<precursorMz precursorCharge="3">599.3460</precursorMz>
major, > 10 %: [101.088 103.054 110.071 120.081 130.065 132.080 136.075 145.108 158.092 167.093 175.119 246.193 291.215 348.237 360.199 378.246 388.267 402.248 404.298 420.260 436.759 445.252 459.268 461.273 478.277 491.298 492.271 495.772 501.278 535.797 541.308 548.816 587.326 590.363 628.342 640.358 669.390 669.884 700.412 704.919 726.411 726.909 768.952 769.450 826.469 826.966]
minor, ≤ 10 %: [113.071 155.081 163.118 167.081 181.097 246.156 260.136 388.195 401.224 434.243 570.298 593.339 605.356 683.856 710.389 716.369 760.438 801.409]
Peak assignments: 175.119 y1 +R; 246.156 y2 +A; 459.268 y4 +NV; 587.326 y5 +Q; 700.412 y6 +L; 704.919 y12^2; 768.952 y13^2 +Q; 260.136 b1 +[iTRAQ4plex]-D; 388.195 b2 +Q; 501.278 b3 +L; 492.271 b7^2; 548.816 b8^2 +L; 605.356 b9^2 +L; 669.390 b10^2 +Q; 726.411 b11^2 +N; 158.092 y1-NH3; 570.298 y5-NH3; 760.438 y13-NH3^2; 640.358 b4-NH3; 360.199 a2; 593.339 prec-H2O^3; 145.108 whole tag; 726.909 b11^2 isotope; 769.450 y13^2 isotope
Putative peptide: [iTRAQ4plex]-DQLRPTQLLQNVAR, probability 99%
Chemical formula: C74[13C]3H134N25[15N]O23
Theoretical neutral mass: 1795.0186 Da
Precursor mass error: -1.4 ppm
From protein: Myoferlin (MYOF, Q9NZM1)
Location: 1669-1682
Precursor neutral mass: 1795.016 Da

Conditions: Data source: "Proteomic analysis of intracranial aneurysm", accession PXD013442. organism=Homo sapiens. Sample conditions: material: brain vessel tissue; groups in itraq mix: control and three intracranial aneurysm subgroups (pooled). enzyme=trypsin. The mass spectrometer used was LTQ Orbitrap, with HCD as the fragmentation method.